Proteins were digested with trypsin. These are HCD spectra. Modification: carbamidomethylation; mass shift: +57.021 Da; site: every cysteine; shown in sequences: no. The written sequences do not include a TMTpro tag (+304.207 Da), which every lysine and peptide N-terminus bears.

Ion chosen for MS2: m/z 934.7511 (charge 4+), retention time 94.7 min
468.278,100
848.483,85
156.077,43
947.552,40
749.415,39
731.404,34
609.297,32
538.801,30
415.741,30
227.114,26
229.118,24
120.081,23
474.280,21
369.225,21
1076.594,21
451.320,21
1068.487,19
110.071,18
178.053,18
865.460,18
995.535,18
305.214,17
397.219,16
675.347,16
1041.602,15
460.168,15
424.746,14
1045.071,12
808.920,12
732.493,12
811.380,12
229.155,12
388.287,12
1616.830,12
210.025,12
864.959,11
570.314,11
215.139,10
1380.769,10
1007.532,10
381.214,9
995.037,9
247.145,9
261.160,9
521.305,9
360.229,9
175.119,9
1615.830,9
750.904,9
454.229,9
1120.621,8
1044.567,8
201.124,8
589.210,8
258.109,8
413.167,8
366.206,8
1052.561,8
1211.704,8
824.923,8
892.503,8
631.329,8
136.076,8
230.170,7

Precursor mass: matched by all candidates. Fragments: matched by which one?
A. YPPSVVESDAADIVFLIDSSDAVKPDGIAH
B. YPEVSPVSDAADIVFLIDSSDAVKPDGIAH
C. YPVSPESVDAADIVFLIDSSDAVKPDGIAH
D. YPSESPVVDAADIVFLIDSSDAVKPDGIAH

YPPSVVESDAADIVFLIDSSDAVKPDGIAH, labeled A. Matched b and y ions per candidate: 17 for A, 14 for B, 14 for C and 13 for D.

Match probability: 99%
Explained peaks:
468.278 b1
848.483 b5
156.077 y1
947.552 b6
749.415 b4
731.404 b4-H2O
609.297 y6
227.114 y2
229.118 VE internal
120.081 imm. F
1076.594 b7
110.071 imm. H
865.460 y14 2+ iso1
995.535 y16 2+ iso1
305.214 tag ion
397.219 y4
1041.602 y7
1045.071 y17 2+ iso1
1616.830 y13 iso1
864.959 y14 2+
381.214 PPSV internal
995.037 y16 2+
247.145 VF internal
261.160 FL internal
521.305 y7 2+
360.229 IVF internal
1615.830 y13
750.904 y12 2+
454.229 PDGIA internal
1044.567 y17 2+
201.124 VE-CO internal
258.109 DAA internal
1211.704 y9
136.076 imm. Y